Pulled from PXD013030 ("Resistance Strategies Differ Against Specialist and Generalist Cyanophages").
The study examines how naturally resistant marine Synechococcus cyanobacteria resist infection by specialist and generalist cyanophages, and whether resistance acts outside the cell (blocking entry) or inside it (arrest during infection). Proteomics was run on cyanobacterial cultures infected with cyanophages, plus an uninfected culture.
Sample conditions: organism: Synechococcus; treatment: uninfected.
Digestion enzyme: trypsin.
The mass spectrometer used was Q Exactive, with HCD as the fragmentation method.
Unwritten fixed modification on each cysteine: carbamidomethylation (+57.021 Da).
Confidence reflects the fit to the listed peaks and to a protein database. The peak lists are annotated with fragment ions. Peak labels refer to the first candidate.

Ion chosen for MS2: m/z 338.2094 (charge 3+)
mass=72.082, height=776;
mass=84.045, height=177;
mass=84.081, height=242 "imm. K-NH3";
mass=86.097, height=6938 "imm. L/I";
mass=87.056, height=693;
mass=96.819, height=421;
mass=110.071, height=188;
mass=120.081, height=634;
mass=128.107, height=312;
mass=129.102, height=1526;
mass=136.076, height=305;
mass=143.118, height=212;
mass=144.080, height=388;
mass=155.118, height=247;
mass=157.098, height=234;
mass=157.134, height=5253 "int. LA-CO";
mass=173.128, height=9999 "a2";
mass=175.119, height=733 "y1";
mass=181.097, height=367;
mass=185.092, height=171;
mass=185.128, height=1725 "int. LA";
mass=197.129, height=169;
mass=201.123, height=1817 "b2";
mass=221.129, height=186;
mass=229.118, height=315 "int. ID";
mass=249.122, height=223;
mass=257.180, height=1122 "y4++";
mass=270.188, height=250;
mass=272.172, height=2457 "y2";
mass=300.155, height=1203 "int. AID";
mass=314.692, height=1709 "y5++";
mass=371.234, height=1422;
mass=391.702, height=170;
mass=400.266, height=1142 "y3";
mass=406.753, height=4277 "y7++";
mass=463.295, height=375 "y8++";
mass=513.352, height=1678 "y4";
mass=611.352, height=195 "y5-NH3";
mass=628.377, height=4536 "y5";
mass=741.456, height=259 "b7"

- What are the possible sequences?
  SLAIDLKPR
Certainty: 0.99
Next best: nothing close